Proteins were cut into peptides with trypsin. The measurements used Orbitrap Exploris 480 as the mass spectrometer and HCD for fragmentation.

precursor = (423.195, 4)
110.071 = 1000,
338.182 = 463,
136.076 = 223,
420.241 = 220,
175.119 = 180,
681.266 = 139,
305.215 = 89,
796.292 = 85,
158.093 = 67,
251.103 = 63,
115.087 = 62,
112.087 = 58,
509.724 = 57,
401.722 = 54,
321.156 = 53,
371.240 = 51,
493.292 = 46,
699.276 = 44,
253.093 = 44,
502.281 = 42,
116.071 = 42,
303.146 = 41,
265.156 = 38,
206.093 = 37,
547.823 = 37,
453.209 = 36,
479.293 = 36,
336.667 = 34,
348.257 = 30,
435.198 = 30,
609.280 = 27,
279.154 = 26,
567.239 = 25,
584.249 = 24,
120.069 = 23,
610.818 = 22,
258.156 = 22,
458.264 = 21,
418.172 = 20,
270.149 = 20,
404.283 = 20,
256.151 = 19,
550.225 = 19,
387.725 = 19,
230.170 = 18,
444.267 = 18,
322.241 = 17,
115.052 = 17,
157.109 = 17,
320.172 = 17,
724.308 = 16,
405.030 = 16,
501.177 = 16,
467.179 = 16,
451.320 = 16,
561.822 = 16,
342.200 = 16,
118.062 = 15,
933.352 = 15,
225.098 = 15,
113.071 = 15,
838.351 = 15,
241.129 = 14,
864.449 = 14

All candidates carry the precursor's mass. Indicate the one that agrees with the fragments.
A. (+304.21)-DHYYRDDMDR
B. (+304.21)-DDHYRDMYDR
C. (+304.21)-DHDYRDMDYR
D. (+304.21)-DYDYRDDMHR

Answer: C, (+304.21)-DHDYRDMDYR.

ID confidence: 0.99
Assigned peaks: H immonium 110.071; R-NH3 immonium 112.087; Y immonium 136.076; y1-H2O 157.109; y1-NH3 158.093; y1 175.119; int. HD-CO 225.098; int. HD 253.093; b2-H2O^2+ 270.149; b2^2+ 279.154; tag ion 305.215; y2-H2O 320.172; y2-NH3 321.156; b3^2+ 336.667; y2 338.182; b1 420.241; y3-H2O 435.198; y3 453.209; y7^2+ 509.724; int. DYRD 550.225; y8^2+ 567.239; y4 584.249; y5-H2O 681.266; y5 699.276; y6-NH3 838.351